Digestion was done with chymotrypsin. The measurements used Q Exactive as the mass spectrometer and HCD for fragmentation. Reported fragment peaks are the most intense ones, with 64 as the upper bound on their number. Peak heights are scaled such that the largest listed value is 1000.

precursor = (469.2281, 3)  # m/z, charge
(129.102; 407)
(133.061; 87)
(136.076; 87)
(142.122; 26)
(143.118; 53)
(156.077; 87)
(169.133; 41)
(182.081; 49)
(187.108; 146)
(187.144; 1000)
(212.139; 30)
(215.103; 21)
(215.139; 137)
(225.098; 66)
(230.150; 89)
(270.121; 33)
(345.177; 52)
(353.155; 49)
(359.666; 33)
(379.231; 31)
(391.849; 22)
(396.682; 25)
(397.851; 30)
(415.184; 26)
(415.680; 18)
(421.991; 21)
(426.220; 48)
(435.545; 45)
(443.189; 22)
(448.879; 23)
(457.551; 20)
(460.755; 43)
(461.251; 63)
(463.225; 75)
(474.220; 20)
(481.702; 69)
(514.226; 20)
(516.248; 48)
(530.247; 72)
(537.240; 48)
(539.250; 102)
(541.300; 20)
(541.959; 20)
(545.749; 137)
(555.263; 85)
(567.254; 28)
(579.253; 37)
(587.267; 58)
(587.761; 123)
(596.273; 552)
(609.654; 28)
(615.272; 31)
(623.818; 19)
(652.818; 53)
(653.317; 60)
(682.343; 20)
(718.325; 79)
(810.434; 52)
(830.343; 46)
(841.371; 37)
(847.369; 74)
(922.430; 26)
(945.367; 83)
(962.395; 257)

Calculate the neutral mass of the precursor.
The value is 1404.662 Da, the product of (m/z − 1.00728) and 3.

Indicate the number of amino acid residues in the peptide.
11 residues.

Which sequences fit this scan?
* TLTKDEYERHN (0.99)

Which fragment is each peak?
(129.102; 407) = none
(133.061; 87) = y1
(136.076; 87) = imm(Y)
(142.122; 26) = none
(143.118; 53) = none
(156.077; 87) = none
(169.133; 41) = none
(182.081; 49) = none
(187.108; 146) = none
(187.144; 1000) = a2
(212.139; 30) = int. TK-H2O
(215.103; 21) = none
(215.139; 137) = b2
(225.098; 66) = none
(230.150; 89) = int. TK
(270.121; 33) = y2
(345.177; 52) = int. TKD
(353.155; 49) = none
(359.666; 33) = y5^2+
(379.231; 31) = none
(391.849; 22) = none
(396.682; 25) = none
(397.851; 30) = y9^3+
(415.184; 26) = y6-H2O^2+
(415.680; 18) = y6-NH3^2+
(421.991; 21) = none
(426.220; 48) = y3
(435.545; 45) = y10^3+
(443.189; 22) = none
(448.879; 23) = none
(457.551; 20) = none
(460.755; 43) = none
(461.251; 63) = none
(463.225; 75) = parent-H2O^3+
(474.220; 20) = int. TKDE
(481.702; 69) = y7^2+
(514.226; 20) = none
(516.248; 48) = none
(530.247; 72) = none
(537.240; 48) = y8-NH3^2+
(539.250; 102) = none
(541.300; 20) = b5-H2O
(541.959; 20) = none
(545.749; 137) = y8^2+
(555.263; 85) = y4
(567.254; 28) = none
(579.253; 37) = none
(587.267; 58) = y9-H2O^2+
(587.761; 123) = y9-NH3^2+
(596.273; 552) = y9^2+
(609.654; 28) = none
(615.272; 31) = none
(623.818; 19) = none
(652.818; 53) = y10^2+
(653.317; 60) = y10^2+ 13C
(682.343; 20) = none
(718.325; 79) = y5
(810.434; 52) = none
(830.343; 46) = y6-NH3
(841.371; 37) = none
(847.369; 74) = y6
(922.430; 26) = none
(945.367; 83) = y7-NH3
(962.395; 257) = y7